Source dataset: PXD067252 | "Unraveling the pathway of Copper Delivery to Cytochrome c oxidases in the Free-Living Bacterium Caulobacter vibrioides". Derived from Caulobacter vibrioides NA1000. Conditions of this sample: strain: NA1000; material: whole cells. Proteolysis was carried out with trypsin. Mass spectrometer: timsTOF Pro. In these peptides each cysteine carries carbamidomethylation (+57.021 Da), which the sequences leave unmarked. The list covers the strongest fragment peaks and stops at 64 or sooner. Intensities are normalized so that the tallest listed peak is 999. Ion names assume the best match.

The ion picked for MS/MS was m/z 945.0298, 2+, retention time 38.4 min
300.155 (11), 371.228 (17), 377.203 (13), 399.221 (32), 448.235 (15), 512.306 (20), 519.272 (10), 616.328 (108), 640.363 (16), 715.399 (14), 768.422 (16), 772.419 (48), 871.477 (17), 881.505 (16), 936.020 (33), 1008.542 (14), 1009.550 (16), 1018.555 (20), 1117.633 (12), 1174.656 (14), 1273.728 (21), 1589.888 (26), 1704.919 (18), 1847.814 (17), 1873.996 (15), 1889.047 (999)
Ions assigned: [(300.155, "b3"), (371.228, "a4"), (377.203, "y3"), (399.221, "b4"), (448.235, "y4"), (512.306, "b5"), (519.272, "y5"), (616.328, "y6"), (640.363, "b6"), (715.399, "y7"), (768.422, "b7"), (772.419, "y8"), (871.477, "y9"), (881.505, "b8"), (936.020, "precursor-H2O²⁺"), (1008.542, "y10"), (1009.550, "y10 13C"), (1018.555, "b9"), (1117.633, "b10"), (1174.656, "b11"), (1273.728, "b12"), (1589.888, "y15"), (1704.919, "y16"), (1889.047, "precursor")]
What it could be:
* AIDVIQQLHVGVPAATEK: very high, 99%
Chemical formula: C84H141N23O26
Bonds covered: 14 of 17
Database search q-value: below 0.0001
Measured neutral mass: 1888.045 Da
Order taken from the database: A1-I2, T16-K18